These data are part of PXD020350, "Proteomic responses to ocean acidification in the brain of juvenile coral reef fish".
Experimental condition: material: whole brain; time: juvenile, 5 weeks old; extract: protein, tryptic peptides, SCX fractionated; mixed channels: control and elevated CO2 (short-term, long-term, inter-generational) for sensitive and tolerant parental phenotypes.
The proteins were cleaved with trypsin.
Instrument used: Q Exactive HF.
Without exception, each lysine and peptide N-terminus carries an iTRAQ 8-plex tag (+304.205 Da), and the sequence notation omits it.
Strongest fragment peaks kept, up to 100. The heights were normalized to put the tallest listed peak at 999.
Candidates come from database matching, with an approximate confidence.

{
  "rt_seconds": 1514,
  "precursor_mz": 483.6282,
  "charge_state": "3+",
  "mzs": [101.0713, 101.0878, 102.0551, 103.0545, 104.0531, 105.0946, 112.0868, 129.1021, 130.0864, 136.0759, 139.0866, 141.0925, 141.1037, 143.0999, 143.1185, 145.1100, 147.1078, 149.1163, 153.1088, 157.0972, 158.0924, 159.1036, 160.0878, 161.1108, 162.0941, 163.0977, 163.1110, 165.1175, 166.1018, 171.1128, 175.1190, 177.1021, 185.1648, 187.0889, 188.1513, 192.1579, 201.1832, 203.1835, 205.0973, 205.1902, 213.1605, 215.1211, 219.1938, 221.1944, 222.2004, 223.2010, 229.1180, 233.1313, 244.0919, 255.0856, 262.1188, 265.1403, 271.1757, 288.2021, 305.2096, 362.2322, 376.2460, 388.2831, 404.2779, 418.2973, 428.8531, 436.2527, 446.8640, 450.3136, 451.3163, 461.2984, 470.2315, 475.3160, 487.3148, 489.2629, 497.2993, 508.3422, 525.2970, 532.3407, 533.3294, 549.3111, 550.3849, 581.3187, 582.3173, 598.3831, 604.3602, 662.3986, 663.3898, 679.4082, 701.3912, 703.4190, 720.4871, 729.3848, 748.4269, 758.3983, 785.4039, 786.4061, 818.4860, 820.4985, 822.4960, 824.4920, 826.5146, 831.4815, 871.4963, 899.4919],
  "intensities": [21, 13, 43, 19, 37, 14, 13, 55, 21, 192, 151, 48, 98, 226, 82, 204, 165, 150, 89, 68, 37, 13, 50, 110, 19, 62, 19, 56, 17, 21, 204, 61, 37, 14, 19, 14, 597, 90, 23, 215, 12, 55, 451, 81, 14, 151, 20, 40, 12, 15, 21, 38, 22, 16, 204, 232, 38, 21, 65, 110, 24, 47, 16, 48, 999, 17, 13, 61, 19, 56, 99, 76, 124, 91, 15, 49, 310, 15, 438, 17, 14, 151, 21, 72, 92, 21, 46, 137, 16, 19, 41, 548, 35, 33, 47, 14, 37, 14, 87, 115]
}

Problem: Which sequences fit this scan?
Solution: GYGFGLVK
Confidence in the match: very high

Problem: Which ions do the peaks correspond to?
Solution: 136.0759 imm. Y; 262.1188 GFG internal; 305.2096 whole tag; 362.2322 b1; 451.3163 y1; 497.2993 a2; 525.2970 b2; 550.3849 y2; 582.3173 b3; 701.3912 a4; 720.4871 y4; 729.3848 b4; 786.4061 b5; 871.4963 a6; 899.4919 b6

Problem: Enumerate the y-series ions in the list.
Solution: y1, y2 and y4.

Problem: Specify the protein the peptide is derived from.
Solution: Non-selective voltage-gated ion channel VDAC2 (A0A3Q1FK42), residues 21 to 28 (shared; other genes: 1).

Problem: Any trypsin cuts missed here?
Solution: None present.

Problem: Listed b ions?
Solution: b1, b2, b3, b4, b5 and b6.